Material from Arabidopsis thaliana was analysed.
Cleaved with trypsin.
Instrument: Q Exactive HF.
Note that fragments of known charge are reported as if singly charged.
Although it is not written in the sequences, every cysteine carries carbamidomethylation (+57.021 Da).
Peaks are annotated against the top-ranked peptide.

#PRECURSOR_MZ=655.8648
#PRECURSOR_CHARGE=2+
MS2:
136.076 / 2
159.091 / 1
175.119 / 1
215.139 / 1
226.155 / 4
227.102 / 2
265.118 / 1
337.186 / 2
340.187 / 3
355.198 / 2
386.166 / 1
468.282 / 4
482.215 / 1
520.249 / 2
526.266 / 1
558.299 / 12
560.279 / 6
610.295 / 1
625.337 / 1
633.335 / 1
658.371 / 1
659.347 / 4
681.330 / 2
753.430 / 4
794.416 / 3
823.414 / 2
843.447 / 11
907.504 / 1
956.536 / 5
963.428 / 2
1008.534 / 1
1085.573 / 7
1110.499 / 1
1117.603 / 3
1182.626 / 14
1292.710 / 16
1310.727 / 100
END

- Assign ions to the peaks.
  m/z 175.119: y1+ +R
m/z 558.299: y5+
m/z 843.447: y7+ +WV
m/z 956.536: y8+ +I
m/z 1085.573: y9+ +E
m/z 1182.626: y10+ +P
m/z 226.155: b2+ +KP
m/z 355.198: b3+ +E
m/z 468.282: b4+ +I
m/z 753.430: b6+ +WV
m/z 907.504: b8+ +PG
m/z 337.186: b3-H2O+
m/z 1310.727: prec+
m/z 340.187: int PEI
m/z 526.266: int PEIW
m/z 625.337: int PEIWV
m/z 159.091: imm W

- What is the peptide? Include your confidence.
  KPEIWVPGQTR
P(correct): 99%

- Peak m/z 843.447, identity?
  It is y7+ at m/z 843.447: the last 7 residues (WVPGQTR), charge 1+.

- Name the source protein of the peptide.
  Lysine--tRNA ligase, cytoplasmic (At3g11710, Q9ZPI1), residues 239 to 249 (other genes whose proteins hold it: 1).

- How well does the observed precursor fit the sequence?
  The calculated m/z equals 655.8644; accordingly, the error equals +0.6 ppm.